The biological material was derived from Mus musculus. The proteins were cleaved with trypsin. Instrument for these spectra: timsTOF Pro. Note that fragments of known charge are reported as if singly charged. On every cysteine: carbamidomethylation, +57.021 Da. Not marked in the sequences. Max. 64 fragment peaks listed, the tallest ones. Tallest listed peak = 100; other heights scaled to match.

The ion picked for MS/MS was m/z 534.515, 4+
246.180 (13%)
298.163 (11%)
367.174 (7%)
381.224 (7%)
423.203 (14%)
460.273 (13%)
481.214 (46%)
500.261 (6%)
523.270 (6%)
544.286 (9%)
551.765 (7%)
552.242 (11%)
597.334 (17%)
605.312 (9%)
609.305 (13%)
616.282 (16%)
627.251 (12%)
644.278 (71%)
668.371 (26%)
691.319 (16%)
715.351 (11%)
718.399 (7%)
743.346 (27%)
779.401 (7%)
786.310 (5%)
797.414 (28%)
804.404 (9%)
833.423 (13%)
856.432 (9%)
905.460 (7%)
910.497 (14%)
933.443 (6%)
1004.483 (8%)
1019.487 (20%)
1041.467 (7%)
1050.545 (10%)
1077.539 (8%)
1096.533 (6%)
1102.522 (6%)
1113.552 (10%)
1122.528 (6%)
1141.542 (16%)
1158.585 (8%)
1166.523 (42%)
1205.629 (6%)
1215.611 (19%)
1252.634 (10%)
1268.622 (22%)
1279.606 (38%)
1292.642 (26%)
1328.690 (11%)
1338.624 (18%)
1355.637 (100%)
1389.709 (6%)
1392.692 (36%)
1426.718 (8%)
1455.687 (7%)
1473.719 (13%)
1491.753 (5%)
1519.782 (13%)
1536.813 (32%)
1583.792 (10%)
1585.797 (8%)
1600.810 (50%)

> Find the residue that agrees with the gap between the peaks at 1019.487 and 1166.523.
The gap comes to 147.036. The residue that fits is methionine (M) with oxidation, residue mass 147.035.

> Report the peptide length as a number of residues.
19 residues long.

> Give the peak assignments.
m/z 381.224: y(3)
m/z 605.312: y(5)
m/z 718.399: y(6)
m/z 833.423: y(7)
m/z 1019.487: y(9)
m/z 1166.523: y(10)
m/z 1279.606: y(11)
m/z 1392.692: y(12)
m/z 1491.753: y(13)
m/z 609.305: y(16)(3+)
m/z 367.174: b(4)
m/z 481.214: b(5)
m/z 644.278: b(6)
m/z 743.346: b(7)
m/z 856.432: b(8)
m/z 616.282: b(11)(2+)
m/z 1102.522: y(10)-CH4SO
m/z 1215.611: y(11)-CH4SO
m/z 1328.690: y(12)-CH4SO
m/z 627.251: b(6)-NH3
m/z 715.351: a(7)

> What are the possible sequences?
{"HATGNYVIIM(ox)DADLSHHPK": "99%"}